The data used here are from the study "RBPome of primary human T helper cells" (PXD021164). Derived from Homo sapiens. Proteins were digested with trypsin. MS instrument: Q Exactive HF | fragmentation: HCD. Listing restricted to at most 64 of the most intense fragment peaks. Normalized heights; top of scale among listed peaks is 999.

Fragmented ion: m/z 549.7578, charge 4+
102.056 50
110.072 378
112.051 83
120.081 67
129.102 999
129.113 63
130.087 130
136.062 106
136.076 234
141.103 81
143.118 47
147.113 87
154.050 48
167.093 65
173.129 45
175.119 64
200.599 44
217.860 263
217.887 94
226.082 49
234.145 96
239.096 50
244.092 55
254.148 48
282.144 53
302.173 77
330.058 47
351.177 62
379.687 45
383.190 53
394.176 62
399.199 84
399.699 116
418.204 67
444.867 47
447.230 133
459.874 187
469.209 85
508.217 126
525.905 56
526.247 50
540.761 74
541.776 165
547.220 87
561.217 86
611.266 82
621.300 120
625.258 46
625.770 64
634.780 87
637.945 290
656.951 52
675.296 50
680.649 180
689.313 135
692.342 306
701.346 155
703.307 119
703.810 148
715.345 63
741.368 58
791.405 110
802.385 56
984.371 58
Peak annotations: {"y1": 147.113, "y2": 234.145, "y3": 394.176, "y4": 508.217, "y5": 621.300, "y6": 692.342, "y7": 791.405, "y16+++": 637.945, "y17+++": 680.649, "b10++": 634.780, "b11++": 703.307, "b11+++": 469.209, "b13+++": 525.905, "y1-NH3": 130.087, "b10-H2O++": 625.770, "a1": 129.102, "E immonium": 102.056, "H immonium": 110.072, "R immonium": 129.113, "Y immonium": 136.076, "b11++ isotope": 703.810}
Likeliest peptide: [Carbamidomethyl]-VKC[Carbamidomethyl]YRC[Carbamidomethyl]GETGHVAINC[Carbamidomethyl]SK
ID confidence: 0.50
Other contenders: VKC[Carbamidomethyl]YRC[Carbamidomethyl]GE[Carbamidomethyl]TGHVAINC[Carbamidomethyl]SK - 0.20; VKC[Carbamidomethyl]YRC[Carbamidomethyl]GETGH[Carbamidomethyl]VAINC[Carbamidomethyl]SK - 0.10
The peaks do not settle the modification site.